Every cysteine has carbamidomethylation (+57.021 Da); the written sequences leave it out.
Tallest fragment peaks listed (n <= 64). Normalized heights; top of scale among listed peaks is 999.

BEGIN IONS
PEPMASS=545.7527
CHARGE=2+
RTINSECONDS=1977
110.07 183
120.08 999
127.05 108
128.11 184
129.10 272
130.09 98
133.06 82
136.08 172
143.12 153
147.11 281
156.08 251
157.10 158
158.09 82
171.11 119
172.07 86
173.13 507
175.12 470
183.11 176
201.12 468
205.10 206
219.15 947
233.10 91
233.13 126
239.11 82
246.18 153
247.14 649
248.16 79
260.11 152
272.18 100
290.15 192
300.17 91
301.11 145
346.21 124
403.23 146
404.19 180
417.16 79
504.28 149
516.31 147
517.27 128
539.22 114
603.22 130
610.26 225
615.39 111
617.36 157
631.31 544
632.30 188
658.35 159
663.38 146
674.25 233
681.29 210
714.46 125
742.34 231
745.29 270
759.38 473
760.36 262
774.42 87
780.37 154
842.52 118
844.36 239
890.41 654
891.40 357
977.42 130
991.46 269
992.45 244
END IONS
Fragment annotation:
- y(1), 156.08
- y(3), 417.16
- y(5), 603.22
- y(6), 674.25
- y(7), 745.29
- y(8), 844.36
- b(2), 247.14
- b(3), 346.21
- y(2)-CH4SO, 239.11
- y(5)-CH4SO, 539.22
- y(6)-CH4SO, 610.26
- y(8)-CH4SO, 780.37
- a(2), 219.15
- int(GEN), 301.11
- H immonium, 110.07
- F immonium, 120.08
Top hit: FVVAAGENM[Oxidation]H
Certainty: very high, 98%
Lower-ranked matches: nothing close
PTMs: oxidation on M9
Molecular formula: C47H71N13O15S
Monoisotopic mass: 1089.4913 Da
Share of listed intensity explained: 33%
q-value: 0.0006
Species: Homo sapiens
Neutral mass: 1089.491 Da
Cleavage: one end was not made by the enzyme

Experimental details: Organism of origin: Homo sapiens. Conditions of this sample: material: laser-microdissected kidney biopsy tissue (FFPE); clinical group: idiopathic nephrotic syndrome. The digesting enzyme was trypsin. MS instrument: Orbitrap Exploris 480 | fragmentation: HCD.